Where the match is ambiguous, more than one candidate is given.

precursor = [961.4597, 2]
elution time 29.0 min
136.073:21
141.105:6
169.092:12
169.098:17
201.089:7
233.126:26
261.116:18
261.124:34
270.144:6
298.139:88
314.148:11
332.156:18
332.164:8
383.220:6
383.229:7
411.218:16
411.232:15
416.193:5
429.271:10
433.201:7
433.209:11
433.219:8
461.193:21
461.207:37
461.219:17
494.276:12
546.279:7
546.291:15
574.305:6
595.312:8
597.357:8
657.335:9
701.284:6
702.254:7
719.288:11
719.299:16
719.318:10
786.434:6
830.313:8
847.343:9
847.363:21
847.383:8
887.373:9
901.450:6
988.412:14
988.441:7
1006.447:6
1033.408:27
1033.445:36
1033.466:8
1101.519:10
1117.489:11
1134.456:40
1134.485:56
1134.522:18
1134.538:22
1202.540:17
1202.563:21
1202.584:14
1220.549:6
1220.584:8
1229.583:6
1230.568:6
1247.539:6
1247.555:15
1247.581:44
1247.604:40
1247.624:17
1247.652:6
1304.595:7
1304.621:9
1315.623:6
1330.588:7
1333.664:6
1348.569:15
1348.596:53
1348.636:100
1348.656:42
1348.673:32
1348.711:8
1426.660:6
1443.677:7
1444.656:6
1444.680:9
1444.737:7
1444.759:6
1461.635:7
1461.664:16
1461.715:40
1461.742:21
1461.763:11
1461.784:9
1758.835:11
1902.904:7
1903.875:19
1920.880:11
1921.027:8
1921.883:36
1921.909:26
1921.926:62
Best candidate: YPAEITLTWQRDGEDQ (0.99)
Mods: none
Elemental formula: C84H124N22O30
Error: +10.1 ppm
Bond coverage: 10 of 15
Observed mass: 1920.905 Da
Stretches of unproven order: R11-Q16
Interpreted peaks: imm. Y 136.073, a2 233.126, b2 261.124, int(PAE) 298.139, b3-H2O 314.148, b3 332.164, int(PAEI) 411.232, int(TWQ) 416.193, int(ITLT) 429.271, a4 433.209, b4 461.207, a5 546.291, b5 574.305, b6-H2O 657.335, y6-H2O 701.284, y6 719.299, y7-NH3 830.313, y7 847.363, y8 1033.445, y9-NH3 1117.489, y9 1134.485, y10-H2O 1229.583, y10-NH3 1230.568, y10 1247.555, y11-H2O 1330.588, y11 1348.596, y12-H2O 1443.677, y12-NH3 1444.680, y12 1461.715, y15 1758.835, p 1921.909

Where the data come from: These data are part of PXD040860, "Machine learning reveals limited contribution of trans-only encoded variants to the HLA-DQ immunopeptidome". Sample from Homo sapiens. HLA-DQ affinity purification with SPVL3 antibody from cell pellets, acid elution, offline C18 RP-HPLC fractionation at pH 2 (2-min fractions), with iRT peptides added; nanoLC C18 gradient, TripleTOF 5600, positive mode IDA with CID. Protease digestion: not performed. Source instrument: TripleTOF 5600.